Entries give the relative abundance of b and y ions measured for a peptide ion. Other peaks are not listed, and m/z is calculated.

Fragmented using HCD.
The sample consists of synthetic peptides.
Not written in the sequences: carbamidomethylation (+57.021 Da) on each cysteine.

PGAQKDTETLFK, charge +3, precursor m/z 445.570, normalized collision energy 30
147.113 92 y1
155.081 31 b2
204.136 12 y3^2
226.119 25 b3
294.181 59 y2
299.153 29 b6^2
354.177 24 b4
407.265 13 y3
464.722 16 b9^2
482.272 9 b5
491.266 12 y8^2
508.313 42 y4
555.295 10 y9^2
590.814 16 y10^2
597.299 24 b6
619.325 100 y11^2
637.356 19 y5
738.403 39 y6
827.389 9 b8
853.430 34 y7
981.525 20 y8
1041.521 10 b10

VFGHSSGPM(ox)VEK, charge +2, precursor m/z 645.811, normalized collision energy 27
147.113 20 y1
247.144 16 b2
276.155 18 y2
304.166 4 b3
375.224 8 y3
385.185 2 b8^2
441.224 33 b4
458.703 21 b9^2
494.232 47 y9^2
508.237 4 b10^2
522.743 100 y10^2
528.257 21 b5
572.758 4 b11^2
596.277 76 y11^2
615.289 12 b6
619.312 11 y5
672.310 6 b7
676.333 16 y6
763.365 34 y7
850.398 81 y8
916.398 10 b9
987.456 10 y9
1015.467 14 b10
1044.478 36 y10
1144.509 16 b11

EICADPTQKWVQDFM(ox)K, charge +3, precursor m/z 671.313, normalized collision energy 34
147.113 52 y1
243.134 73 b2
294.148 73 y2
403.165 10 b3
441.217 50 y3
556.244 36 y4
663.829 18 y10^2
684.302 46 y5
712.356 100 y11^2
769.869 18 y12^2
783.371 57 y6
805.388 17 y13^2
885.403 10 y14^2
969.450 68 y7
1097.545 19 y8
1225.603 9 y9
1326.651 7 y10

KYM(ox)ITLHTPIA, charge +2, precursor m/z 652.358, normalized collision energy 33
203.139 15 y2
292.166 8 b2
300.192 100 y3
401.239 17 y4
439.201 4 b3
452.241 28 b7^2
502.765 30 b8^2
538.298 4 y5
551.292 11 b9^2
552.285 5 b4
607.834 14 b10^2
653.333 6 b5
752.430 4 y7
766.417 17 b6
865.514 2 y8
903.476 20 b7
1004.523 36 b8
1012.550 4 y9
1175.613 4 y10

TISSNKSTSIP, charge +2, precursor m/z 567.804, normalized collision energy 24
116.071 96 y1
215.139 31 b2
906.453 46 b9
920.468 40 y9
1019.537 100 b10

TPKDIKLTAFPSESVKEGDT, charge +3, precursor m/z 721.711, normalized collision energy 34
120.066 21 y1
199.108 27 b2
235.092 6 y2
327.203 17 b3
342.208 5 b6^2
398.750 11 b7^2
421.157 7 y4
442.230 42 b4
449.274 12 b8^2
484.792 15 b9^2
524.743 94 y10^2
549.251 100 y5
555.314 44 b5
558.327 20 b10^2
598.278 16 y11^2
606.853 3 b11^2
648.320 23 y6
650.369 4 b12^2
683.409 21 b6
735.352 34 y7
796.493 16 b7
864.395 24 y8
897.540 6 b8
951.427 55 y9
968.578 14 b9
1048.479 91 y10
1115.646 23 b10
1195.548 10 y11
1266.585 4 y12
1367.633 2 y13